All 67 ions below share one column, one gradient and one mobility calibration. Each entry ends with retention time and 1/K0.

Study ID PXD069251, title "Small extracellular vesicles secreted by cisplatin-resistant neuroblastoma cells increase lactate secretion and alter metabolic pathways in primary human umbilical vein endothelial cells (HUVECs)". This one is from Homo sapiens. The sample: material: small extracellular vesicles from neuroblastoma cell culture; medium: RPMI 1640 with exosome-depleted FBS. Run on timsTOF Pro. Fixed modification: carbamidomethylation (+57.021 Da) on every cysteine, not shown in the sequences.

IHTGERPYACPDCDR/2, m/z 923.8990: 10.6 min, 1/K0 1.074
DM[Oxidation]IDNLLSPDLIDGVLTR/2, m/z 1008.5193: 57.7 min, 1/K0 1.152
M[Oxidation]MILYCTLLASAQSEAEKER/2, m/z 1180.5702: 43.6 min, 1/K0 1.342
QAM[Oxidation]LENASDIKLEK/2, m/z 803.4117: 20.7 min, 1/K0 1.069
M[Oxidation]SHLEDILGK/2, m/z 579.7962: 22.8 min, 1/K0 0.930
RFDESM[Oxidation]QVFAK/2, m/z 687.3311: 18.0 min, 1/K0 0.964
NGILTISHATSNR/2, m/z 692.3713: 18.1 min, 1/K0 0.992
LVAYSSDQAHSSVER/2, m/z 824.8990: 13.5 min, 1/K0 1.052
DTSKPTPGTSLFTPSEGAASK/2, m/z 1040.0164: 25.2 min, 1/K0 1.144
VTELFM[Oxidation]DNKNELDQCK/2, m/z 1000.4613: 23.8 min, 1/K0 1.158
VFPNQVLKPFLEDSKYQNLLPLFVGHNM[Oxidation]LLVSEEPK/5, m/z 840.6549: 55.4 min, 1/K0 1.040
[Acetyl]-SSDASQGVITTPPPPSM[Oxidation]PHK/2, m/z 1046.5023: 23.4 min, 1/K0 1.167
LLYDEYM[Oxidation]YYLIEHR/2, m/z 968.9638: 40.5 min, 1/K0 1.150
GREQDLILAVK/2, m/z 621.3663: 24.9 min, 1/K0 0.922
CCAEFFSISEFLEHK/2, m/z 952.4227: 48.2 min, 1/K0 1.196
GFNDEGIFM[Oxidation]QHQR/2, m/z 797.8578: 23.4 min, 1/K0 1.047
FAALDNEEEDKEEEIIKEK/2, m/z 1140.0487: 26.7 min, 1/K0 1.223
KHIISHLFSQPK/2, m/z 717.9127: 13.1 min, 1/K0 1.031
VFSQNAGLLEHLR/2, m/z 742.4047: 30.1 min, 1/K0 1.053
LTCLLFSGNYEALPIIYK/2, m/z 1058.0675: 54.2 min, 1/K0 1.191
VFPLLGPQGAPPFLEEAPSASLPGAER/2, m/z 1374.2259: 55.1 min, 1/K0 1.325
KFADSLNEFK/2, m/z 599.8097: 23.9 min, 1/K0 0.917
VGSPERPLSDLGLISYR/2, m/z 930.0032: 36.8 min, 1/K0 1.119
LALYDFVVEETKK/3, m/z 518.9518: 42.1 min, 1/K0 0.795
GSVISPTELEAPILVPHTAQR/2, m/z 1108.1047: 41.1 min, 1/K0 1.248
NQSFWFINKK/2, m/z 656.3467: 29.6 min, 1/K0 0.973
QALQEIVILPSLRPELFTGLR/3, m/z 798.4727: 54.8 min, 1/K0 1.049
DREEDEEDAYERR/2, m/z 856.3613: 10.4 min, 1/K0 1.018
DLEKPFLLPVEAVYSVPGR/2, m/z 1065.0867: 50.5 min, 1/K0 1.198
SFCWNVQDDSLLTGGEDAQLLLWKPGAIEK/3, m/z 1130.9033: 54.8 min, 1/K0 1.218
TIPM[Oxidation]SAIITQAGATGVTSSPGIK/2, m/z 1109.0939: 31.6 min, 1/K0 1.219
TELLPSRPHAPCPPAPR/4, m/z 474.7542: 20.7 min, 1/K0 0.850
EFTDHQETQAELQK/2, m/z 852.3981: 14.5 min, 1/K0 1.070
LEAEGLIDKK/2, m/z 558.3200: 18.1 min, 1/K0 0.891
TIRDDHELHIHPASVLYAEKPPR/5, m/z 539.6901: 22.6 min, 1/K0 0.871
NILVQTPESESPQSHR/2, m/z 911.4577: 19.2 min, 1/K0 1.101
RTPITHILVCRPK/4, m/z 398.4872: 14.8 min, 1/K0 0.716
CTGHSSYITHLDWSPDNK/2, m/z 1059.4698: 24.4 min, 1/K0 1.163
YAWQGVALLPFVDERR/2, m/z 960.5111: 48.5 min, 1/K0 1.166
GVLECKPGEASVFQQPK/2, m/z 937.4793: 25.0 min, 1/K0 1.146
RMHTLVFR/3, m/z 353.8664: 13.5 min, 1/K0 0.748
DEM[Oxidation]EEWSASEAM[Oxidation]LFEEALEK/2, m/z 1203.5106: 52.5 min, 1/K0 1.217
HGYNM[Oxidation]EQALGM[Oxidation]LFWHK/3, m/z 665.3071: 34.0 min, 1/K0 0.915
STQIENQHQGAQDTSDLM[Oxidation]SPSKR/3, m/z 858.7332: 11.6 min, 1/K0 1.043
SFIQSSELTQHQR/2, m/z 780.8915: 19.6 min, 1/K0 1.069
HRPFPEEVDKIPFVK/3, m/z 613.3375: 29.4 min, 1/K0 0.894
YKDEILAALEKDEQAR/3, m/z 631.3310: 31.4 min, 1/K0 0.928
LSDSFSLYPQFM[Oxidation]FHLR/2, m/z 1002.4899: 46.8 min, 1/K0 1.195
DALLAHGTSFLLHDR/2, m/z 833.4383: 34.0 min, 1/K0 1.119
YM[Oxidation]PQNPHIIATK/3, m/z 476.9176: 15.9 min, 1/K0 0.823
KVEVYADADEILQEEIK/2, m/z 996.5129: 40.2 min, 1/K0 1.144
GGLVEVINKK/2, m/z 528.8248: 17.7 min, 1/K0 0.873
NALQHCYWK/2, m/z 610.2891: 16.3 min, 1/K0 0.914
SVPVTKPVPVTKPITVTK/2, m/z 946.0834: 20.9 min, 1/K0 1.130
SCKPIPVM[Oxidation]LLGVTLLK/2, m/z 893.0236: 46.4 min, 1/K0 1.119
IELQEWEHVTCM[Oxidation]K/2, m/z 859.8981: 29.6 min, 1/K0 1.090
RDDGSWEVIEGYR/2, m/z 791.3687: 30.0 min, 1/K0 1.014
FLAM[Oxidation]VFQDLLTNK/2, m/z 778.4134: 54.2 min, 1/K0 1.036
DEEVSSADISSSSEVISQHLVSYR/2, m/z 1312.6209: 38.2 min, 1/K0 1.344
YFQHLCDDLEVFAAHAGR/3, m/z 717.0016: 39.0 min, 1/K0 0.969
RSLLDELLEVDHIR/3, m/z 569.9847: 48.0 min, 1/K0 0.869
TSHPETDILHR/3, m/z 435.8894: 12.7 min, 1/K0 0.717
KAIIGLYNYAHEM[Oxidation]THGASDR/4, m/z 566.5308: 19.7 min, 1/K0 0.881
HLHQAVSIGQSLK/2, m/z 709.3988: 14.6 min, 1/K0 1.022
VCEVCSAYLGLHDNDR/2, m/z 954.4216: 25.2 min, 1/K0 1.142
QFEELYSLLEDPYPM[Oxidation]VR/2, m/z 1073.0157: 53.5 min, 1/K0 1.189
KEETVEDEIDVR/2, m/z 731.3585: 20.2 min, 1/K0 0.993